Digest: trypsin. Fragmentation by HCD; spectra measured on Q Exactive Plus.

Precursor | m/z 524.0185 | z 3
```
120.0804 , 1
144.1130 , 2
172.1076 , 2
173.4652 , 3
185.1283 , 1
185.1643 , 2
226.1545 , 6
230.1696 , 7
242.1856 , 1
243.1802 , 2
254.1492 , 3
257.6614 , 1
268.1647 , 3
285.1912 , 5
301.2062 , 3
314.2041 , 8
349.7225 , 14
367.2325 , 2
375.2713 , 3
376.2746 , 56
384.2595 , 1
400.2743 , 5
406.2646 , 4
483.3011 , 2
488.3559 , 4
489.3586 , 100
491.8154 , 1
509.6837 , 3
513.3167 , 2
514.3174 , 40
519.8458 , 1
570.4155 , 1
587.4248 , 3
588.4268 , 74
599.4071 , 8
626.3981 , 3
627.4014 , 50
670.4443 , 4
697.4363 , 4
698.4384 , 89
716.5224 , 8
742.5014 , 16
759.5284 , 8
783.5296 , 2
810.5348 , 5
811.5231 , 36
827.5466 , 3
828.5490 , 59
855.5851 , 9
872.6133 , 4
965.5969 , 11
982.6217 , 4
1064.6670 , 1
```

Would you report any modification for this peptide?
Yes, the peptide carries a TMT 6/10/11-plex tag on the N-terminus and a TMT 6/10/11-plex tag on K10.

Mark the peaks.
376.27 = y1; 514.32 = b3; 627.40 = b4; 698.44 = b5; 811.52 = b6; 599.41 = a4; 670.44 = a5; 783.53 = a6; 185.13 = internal LA; 230.17 = tag ion

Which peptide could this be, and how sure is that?
(tmt)-NGILALRRAK(tmt)
Confidence in the match: good, 85%
Alternative assignments: none of these, speculative, 15%

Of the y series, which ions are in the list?
y1.

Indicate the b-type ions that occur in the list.
b3, b4, b5 and b6.